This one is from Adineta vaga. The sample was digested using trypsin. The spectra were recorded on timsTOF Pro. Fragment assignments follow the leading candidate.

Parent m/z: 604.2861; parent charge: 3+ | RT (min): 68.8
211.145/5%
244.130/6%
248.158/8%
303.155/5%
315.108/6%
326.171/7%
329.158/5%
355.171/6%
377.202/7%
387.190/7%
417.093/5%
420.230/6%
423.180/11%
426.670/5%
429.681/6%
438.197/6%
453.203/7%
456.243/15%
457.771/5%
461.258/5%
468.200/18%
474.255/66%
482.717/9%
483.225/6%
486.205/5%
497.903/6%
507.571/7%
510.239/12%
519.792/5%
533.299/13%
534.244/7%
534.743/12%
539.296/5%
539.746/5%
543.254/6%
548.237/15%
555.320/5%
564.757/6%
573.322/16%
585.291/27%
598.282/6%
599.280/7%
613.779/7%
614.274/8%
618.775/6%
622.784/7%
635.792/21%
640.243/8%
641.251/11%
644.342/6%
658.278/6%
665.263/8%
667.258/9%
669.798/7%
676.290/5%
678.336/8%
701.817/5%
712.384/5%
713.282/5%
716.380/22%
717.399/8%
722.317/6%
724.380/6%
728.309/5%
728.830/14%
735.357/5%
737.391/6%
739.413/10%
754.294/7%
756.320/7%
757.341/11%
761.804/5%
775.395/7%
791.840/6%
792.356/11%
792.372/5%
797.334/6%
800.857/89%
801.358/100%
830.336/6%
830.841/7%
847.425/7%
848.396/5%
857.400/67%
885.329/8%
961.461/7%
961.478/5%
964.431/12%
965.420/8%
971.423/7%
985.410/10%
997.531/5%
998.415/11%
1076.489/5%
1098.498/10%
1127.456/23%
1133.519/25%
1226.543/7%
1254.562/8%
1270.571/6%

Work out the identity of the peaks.
mz,ion
377.202,y3
474.255,y4
716.380,y6
847.425,y7
961.461,y8
1076.489,y9
1133.519,y10
1270.571,y11
635.792,y11^2
728.830,y12^2
757.341,y13^2
800.857,y14^2
534.244,y14^3
857.400,y15^2
211.145,b2
678.336,b6
735.357,b7
964.431,b9
482.717,b9^2
548.237,b10^2
456.243,y4-H2O
585.291,y5-H2O
848.396,y15-H2O^2
598.282,precursor-H2O^3
468.200,int(SGWH)
801.358,y14^2 M+1

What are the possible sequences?
PISGWHGDNMIEPTEK
Estimated probability: 99%
Could also be: none close